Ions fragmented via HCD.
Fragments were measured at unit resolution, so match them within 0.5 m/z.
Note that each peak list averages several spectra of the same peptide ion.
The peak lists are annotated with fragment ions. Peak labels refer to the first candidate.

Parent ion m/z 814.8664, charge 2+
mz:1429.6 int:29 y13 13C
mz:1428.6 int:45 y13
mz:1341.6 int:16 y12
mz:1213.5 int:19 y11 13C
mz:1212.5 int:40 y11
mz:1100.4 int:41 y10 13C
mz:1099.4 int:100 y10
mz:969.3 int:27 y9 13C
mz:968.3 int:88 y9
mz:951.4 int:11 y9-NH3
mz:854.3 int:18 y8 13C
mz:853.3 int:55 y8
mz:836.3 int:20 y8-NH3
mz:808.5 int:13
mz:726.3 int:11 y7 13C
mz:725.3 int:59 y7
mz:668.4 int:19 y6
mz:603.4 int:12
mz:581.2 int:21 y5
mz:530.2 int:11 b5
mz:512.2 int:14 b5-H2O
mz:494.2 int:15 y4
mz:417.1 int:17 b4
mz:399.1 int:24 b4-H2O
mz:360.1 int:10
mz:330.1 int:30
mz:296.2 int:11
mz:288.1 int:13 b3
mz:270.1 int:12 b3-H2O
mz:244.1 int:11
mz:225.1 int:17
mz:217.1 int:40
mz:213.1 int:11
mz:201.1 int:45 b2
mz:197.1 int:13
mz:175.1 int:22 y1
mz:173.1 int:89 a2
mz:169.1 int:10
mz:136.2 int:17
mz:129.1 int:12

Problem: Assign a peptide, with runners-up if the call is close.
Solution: TVSELMDQGSSSTMR
Confidence in the match: very strong, 99%

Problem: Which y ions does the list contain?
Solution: y1, y4, y5, y6, y7, y8, y9, y10, y11, y12 and y13.

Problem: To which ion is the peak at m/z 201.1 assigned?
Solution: The signal at m/z 201.1 corresponds to b2, namely the first 2 residues (TV), charge 1+.